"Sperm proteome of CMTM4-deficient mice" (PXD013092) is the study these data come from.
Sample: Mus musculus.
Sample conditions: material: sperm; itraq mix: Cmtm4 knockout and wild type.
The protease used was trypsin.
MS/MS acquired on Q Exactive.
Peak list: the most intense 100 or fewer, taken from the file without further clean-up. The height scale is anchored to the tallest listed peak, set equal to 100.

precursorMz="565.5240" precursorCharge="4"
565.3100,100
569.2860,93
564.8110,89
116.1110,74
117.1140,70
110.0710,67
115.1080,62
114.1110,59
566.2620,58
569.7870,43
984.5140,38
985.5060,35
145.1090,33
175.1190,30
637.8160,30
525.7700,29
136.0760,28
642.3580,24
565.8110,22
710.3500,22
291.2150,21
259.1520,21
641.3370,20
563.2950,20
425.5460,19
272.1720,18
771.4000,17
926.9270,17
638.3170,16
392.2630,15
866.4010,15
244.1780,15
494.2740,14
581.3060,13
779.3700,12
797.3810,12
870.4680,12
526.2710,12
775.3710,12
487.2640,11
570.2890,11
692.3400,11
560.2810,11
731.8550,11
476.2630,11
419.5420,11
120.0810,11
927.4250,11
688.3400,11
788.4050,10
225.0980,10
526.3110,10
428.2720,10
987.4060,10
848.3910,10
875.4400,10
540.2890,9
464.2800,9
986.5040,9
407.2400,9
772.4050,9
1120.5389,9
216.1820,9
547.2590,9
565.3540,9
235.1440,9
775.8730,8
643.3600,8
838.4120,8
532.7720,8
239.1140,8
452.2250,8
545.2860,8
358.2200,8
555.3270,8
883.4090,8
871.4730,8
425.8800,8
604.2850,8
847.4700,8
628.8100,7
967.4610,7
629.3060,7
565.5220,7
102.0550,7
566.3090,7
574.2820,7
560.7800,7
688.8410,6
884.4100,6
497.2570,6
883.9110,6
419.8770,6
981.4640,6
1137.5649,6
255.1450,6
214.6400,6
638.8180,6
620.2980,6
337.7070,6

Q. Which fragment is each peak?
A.
  175.12 y1
  272.17 y2
  428.27 y3
  214.64 y3^2+
  497.26 y8^2+
  525.77 y9^2+
  1137.56 y10
  569.29 y10^2+
  637.82 y11^2+
  425.55 y11^3+
  688.34 y12^2+
  731.86 y13^2+
  775.37 y14^2+
  883.41 y16^2+
  926.93 y17^2+
  244.18 b1
  407.24 b2
  494.27 b3
  581.31 b4
  710.35 b5
  797.38 b6
  255.15 y2-NH3
  540.29 y4-NH3
  641.34 y5-NH3
  788.41 y6-NH3
  875.44 y7-NH3
  1120.54 y10-NH3
  560.28 y10-H2O^2+
  628.81 y11-H2O^2+
  476.26 b3-H2O
  563.30 b4-H2O
  692.34 b5-H2O
  779.37 b6-H2O
  866.40 b7-H2O
  216.18 a1
  565.52 precursor^4+
  225.10 internal HS
  239.11 internal TH
  102.06 E immonium
  110.07 H immonium
  120.08 F immonium
  136.08 Y immonium
  145.11 cleaved tag
  114.11 reporter
  115.11 reporter
  116.11 reporter
  117.11 reporter
  425.88 y11^3+ 13C
  526.27 y9^2+ 13C
  560.78 y10-H2O^2+ 13C
  569.79 y10^2+ 13C
  570.29 y10^2+ 13C2
  629.31 y11-H2O^2+ 13C
  638.32 y11^2+ 13C
  638.82 y11^2+ 13C2
  688.84 y12^2+ 13C
  775.87 y14^2+ 13C
  883.91 y16^2+ 13C
  884.41 y16^2+ 13C2
  927.43 y17^2+ 13C

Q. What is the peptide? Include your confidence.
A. [iTRAQ4plex]-VYSSESSTHSGTSFTERPR - high